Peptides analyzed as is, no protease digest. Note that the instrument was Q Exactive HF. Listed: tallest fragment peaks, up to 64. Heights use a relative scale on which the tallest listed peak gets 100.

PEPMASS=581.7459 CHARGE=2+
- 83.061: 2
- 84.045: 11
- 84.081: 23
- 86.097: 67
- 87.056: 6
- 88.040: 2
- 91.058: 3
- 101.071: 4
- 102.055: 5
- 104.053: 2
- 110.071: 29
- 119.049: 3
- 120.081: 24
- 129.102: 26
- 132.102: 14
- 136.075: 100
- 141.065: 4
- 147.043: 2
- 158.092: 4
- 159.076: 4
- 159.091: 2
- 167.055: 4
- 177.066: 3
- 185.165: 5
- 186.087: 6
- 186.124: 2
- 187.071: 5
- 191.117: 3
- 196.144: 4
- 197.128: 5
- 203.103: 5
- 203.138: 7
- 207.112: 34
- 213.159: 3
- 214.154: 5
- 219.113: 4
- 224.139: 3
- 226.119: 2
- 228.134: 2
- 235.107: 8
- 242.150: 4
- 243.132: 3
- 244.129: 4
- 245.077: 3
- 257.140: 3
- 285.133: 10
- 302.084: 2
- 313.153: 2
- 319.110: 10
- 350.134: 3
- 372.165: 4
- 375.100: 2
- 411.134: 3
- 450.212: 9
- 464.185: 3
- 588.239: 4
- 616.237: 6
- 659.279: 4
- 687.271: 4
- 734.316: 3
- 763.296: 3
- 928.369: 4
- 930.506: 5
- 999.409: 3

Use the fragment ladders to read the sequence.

The precursor is at m/z 581.7459, its charge is 2+, and its neutral mass is 1161.477 Da.

y ions in order from the C-terminus, measured from water plus a proton (19.018):
y2 313.153: +294.135 = a gap consistent with F + F
y3 450.212: +137.059 = H
y 999.409: +549.197 = a stretch that the mass alone does not identify
Intact peptide (MH+) less the final y ion: 163.08 = Y

Stepping through the b ions from the N-terminus, beginning from a proton (1.007):
b2 235.107: +234.100 = a mass that would fit A + Y, or F + S, or H + P
b3 350.134: +115.027 = D

Given the precursor mass, the b ion at 235.107 and the y ion at 999.409 break bonds that are 71.02 apart: A
Given the precursor mass, the b ion at 350.134 and the y ion at 450.212 break bonds that are 363.15 apart: a stretch that the mass alone does not identify

Reading, N- to C-terminus: YAD{363.15}H{294.135} (unresolved stretches are given as masses).

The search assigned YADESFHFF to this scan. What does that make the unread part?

363.15 = ESF (calculated 363.143)
294.135 = FF (calculated 294.137)
Peptide mass: 1161.477 Da (calculated).

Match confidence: fairly confident
Peak annotations: 84.045: imm E-H2O; 88.040: imm D; 102.055: imm E; 110.071: imm H; 120.081: imm F; 136.075: imm Y; 207.112: a(2); 235.107: b(2); 313.153: y(2); 350.134: b(3); 372.165: internal SFH; 450.212: y(3); 999.409: y(8)